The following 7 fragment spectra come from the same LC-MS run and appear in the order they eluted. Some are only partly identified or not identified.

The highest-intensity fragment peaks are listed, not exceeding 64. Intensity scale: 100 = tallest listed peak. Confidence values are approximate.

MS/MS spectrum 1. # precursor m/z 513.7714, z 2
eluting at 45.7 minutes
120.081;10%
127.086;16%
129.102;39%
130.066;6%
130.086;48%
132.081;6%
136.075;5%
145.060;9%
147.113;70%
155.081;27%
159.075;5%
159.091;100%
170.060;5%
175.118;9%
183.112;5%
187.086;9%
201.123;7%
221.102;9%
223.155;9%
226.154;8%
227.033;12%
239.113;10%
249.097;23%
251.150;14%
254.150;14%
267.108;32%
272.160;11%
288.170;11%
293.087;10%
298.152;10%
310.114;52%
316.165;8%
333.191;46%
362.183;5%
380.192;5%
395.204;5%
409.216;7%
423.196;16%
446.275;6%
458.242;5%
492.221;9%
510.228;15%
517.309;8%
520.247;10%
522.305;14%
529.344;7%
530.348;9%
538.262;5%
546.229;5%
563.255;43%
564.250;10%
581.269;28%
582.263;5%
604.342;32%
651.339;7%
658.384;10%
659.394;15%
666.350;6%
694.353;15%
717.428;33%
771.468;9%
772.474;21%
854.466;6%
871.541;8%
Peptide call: [+43.0058]-EHLSALWK, probability 0.90
Calculated mass: 1025.5294 Da
Cleavages seen: 6 of 7
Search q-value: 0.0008
Residues whose order the peaks leave open: E1-H2
Ions assigned:
- imm. W, 159.09
- y1, 147.11
- b2, 310.11
- y1-NH3, 130.09
- y2, 333.19
- b5-H2O, 563.26
- y1-H2O, 129.10
- y6, 717.43
- y5, 604.34
- b5, 581.27
- b3, 423.20
- b4, 510.23
- b6, 694.35
- int HL, 251.15
- int LSA-H2O, 254.15
- int LSA, 272.16
- int HL-CO, 223.16
- b4-H2O, 492.22
- a1, 145.06
- y4, 517.31
- y2-NH3, 316.17
- int LS, 201.12
- int HLSA, 409.22
- a6, 666.35
- y3, 446.28
- int SA, 159.08
- a3, 395.20
- int LS-H2O, 183.11

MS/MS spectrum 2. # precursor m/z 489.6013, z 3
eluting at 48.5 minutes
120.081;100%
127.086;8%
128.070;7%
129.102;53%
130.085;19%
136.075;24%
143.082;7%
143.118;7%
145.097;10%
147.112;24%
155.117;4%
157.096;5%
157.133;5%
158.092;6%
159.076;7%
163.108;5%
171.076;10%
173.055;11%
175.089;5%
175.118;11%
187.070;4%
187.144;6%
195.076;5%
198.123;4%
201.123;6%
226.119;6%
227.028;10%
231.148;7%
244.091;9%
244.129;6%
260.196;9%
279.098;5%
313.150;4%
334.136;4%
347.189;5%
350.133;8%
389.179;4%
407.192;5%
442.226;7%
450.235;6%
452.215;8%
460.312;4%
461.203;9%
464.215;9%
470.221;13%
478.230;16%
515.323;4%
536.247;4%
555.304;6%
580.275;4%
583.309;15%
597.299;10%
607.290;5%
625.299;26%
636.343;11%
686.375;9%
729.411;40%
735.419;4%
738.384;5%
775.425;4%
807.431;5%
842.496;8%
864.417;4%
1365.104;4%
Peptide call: KYDAFLAS[-18.0106]ESLIK, probability 0.50; KYDAFLASE[-18.0106]SLIK, probability 0.35
Ions assigned (best match):
- imm. F, 120.08
- y1-H2O, 129.10
- y7, 729.41
- b5, 625.30
- imm. Y, 136.08
- y1, 147.11
- y1-NH3, 130.09
- b4, 478.23
- a5, 597.30
- b4-NH3, 461.20
- y2, 260.20
- y8, 842.50
- int YDA, 350.13
- int DA-CO, 159.08
- y3^2+, 187.14
- int SL, 201.12
- a4, 450.24
- int YD, 279.10
- b6, 738.38
- b3, 407.19
- b5-H2O, 607.29
- y4, 460.31
- b5^2+, 313.15
- b3-H2O, 389.18
- int DA, 187.07

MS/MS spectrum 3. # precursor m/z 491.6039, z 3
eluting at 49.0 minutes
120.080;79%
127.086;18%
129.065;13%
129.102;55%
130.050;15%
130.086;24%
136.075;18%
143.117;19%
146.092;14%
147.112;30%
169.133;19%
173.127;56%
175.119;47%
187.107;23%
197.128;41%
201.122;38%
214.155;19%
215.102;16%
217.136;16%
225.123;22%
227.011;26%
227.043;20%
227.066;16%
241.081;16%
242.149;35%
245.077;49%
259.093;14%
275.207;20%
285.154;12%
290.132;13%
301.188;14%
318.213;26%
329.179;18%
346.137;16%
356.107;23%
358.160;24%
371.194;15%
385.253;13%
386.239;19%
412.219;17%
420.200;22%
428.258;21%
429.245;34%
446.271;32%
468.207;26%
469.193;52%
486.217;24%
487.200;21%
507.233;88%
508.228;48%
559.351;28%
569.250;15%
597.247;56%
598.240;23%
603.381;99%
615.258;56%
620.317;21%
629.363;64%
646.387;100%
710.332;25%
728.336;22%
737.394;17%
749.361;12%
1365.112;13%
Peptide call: QLEDELVSLQK[+43.0058]K, probability 0.90
Calculated mass: 1471.7882 Da
Cleavages seen: 10 of 11
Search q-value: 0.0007
Residues whose order the peaks leave open: Q1-L2
Ions assigned:
- y5, 646.39
- y5-NH3, 629.36
- b5, 615.26
- b5-H2O, 597.25
- y1-H2O, 129.10
- b4-NH3, 469.19
- b2, 242.15
- y3-NH3, 429.25
- y3, 446.27
- y1, 147.11
- y4, 559.35
- b4-H2O, 468.21
- y2, 318.21
- b6-H2O, 710.33
- int LED, 358.16
- b4, 486.22
- y1-NH3, 130.09
- b5-NH3, 598.24
- b6, 728.34
- b2-NH3, 225.12
- int LEDE, 487.20
- y3-H2O, 428.26
- a2, 214.16
- int SLQ, 329.18
- b3, 371.19
- y2-NH3, 301.19

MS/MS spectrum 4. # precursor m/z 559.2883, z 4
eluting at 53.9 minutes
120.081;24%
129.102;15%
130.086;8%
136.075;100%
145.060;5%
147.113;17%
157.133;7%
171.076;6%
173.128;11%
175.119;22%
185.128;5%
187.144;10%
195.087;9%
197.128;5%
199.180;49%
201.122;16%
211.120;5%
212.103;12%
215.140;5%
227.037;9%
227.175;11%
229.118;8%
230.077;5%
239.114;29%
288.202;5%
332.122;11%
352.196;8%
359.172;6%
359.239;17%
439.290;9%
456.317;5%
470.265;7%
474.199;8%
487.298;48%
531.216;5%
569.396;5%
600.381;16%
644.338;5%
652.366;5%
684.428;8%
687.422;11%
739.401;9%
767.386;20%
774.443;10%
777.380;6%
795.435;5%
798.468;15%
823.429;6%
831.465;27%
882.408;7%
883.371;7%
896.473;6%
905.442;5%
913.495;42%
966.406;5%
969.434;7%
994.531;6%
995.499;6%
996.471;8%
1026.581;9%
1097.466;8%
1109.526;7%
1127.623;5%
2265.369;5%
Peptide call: KH[+57.0215]EALMSDLSAYGSSIQALR, probability 0.50; KHE[+57.0215]ALMSDLSAYGSSIQALR, probability 0.05
Ions assigned (best match):
- imm. Y, 136.08
- y4, 487.30
- y8, 831.47
- y1, 175.12
- b6, 767.39
- y3, 359.24
- y5, 600.38
- y6, 687.42
- y7, 774.44
- y4-NH3, 470.27
- b8, 969.43
- y9, 994.53
- y2, 288.20

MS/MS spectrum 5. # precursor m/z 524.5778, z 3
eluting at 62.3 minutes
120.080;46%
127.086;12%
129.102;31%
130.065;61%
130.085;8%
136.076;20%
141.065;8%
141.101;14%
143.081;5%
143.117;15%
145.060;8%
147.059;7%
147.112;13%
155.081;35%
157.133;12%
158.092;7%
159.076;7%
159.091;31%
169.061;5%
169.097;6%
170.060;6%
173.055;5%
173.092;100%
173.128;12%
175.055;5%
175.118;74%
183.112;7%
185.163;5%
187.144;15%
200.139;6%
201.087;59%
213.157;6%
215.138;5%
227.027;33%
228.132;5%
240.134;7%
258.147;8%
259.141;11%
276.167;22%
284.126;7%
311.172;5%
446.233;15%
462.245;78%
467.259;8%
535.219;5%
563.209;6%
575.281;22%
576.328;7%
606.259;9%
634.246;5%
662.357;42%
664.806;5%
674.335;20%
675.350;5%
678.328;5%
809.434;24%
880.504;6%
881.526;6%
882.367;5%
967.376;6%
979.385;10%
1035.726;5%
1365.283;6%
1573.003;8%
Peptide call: AEAGVPAEFSIWTR plus a calcium ion in place of two protons (+37.947 Da), site not determined, probability 0.90
Ions assigned:
- y3, 462.25
- y1, 175.12
- imm. F, 120.08
- y5, 662.36
- imm. W, 159.09
- y6, 809.43
- y2, 276.17
- y2-NH3, 259.14
- b10-H2O, 979.39
- y1-NH3, 158.09
- b6, 563.21
- int AGV, 228.13
- b7, 634.25
- a6, 535.22

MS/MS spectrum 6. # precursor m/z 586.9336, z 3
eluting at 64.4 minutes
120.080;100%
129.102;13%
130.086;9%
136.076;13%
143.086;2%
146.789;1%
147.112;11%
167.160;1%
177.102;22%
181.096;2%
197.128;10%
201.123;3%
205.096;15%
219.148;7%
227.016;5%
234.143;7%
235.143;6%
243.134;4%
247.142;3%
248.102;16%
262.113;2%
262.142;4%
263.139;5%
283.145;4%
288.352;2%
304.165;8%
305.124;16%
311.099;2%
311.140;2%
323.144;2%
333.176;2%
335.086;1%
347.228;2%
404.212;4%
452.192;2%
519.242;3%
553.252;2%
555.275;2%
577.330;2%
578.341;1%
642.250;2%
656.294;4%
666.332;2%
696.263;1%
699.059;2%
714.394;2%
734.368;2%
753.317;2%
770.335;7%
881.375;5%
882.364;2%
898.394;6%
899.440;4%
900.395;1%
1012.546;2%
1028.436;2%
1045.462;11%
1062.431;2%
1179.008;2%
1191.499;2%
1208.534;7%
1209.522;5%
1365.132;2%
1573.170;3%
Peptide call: [+43.0058]-GFGFVYFQNHDAADK, probability 0.85
Calculated mass: 1757.7798 Da
Cleavages seen: 13 of 14
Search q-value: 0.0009
Residues whose order the peaks leave open: G1-F2
Ions assigned:
- imm. F, 120.08
- int FG-CO, 177.10
- b2, 248.10
- b3, 305.12
- int FG, 205.10
- y1-H2O, 129.10
- imm. Y, 136.08
- y1, 147.11
- y9, 1045.46
- y1-NH3, 130.09
- int GFV, 304.17
- y7, 770.34
- y10, 1208.53
- int FV-CO, 219.15
- int VY-CO, 235.14
- y8, 898.39
- int VY, 263.14
- y8-NH3, 881.38
- int YF-CO, 283.15
- y6, 656.29
- y2, 262.14
- y4, 404.21
- int FV, 247.14
- y5, 519.24
- y9-NH3, 1028.44
- b4, 452.19
- y3, 333.18
- y7-NH3, 753.32
- y10-NH3, 1191.50
- int YF, 311.14

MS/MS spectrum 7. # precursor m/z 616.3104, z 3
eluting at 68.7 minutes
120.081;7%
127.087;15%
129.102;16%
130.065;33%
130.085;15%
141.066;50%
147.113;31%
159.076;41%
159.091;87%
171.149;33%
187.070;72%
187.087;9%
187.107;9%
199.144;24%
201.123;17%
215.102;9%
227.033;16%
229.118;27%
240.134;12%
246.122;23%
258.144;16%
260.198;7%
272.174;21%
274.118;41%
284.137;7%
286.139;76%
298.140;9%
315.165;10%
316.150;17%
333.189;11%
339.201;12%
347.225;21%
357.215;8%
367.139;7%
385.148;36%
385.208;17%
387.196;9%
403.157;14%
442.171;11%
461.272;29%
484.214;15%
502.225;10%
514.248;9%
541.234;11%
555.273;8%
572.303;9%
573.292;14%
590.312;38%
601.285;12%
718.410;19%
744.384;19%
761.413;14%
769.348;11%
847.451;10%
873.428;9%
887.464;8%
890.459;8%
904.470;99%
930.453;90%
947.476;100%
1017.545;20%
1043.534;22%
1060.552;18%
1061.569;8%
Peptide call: ADVVESWIGEK[+43.0058]ENSLK, probability 0.90
Calculated mass: 1845.9109 Da
Cleavages seen: 14 of 15
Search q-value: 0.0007
Residues whose order the peaks leave open: A1-D2
Ions assigned:
- y8, 947.48
- y8-NH3, 930.45
- imm. W, 159.09
- b3, 286.14
- b2, 187.07
- a2, 159.08
- int SW, 274.12
- y5, 590.31
- int ESW-H2O, 385.15
- int VV-CO, 171.15
- y1, 147.11
- y4, 461.27
- int VE, 229.12
- int VV, 199.14
- int SW-CO, 246.12
- y9-NH3, 1043.53
- y3, 347.23
- y6-NH3, 744.38
- y9, 1060.55
- b4, 385.21
- int SL, 201.12
- int VES, 316.15
- y1-H2O, 129.10
- a3, 258.14
- y1-NH3, 130.09
- int ESW, 403.16
- y6, 761.41
- y5-NH3, 573.29
- b6, 601.29
- b7-H2O, 769.35
- int NSL, 315.17
- int VESW, 502.23
- int DV-CO, 187.11
- y5-H2O, 572.30
- b5, 514.25
- int DV, 215.10
- int VES-H2O, 298.14
- y7-NH3, 873.43
- y7, 890.46
- a4, 357.22
- y2, 260.20

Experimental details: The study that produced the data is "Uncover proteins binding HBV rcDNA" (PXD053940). Organism(s): Homo sapiens. Conditions of this sample: strain: HepG2-NTCP-K7; material: cell extract; time: 5 min; extract: streptavidin bead pull-down, urea elution. Protein cleavage by trypsin. Fragment spectra were generated by HCD and measured on Orbitrap Exploris 480.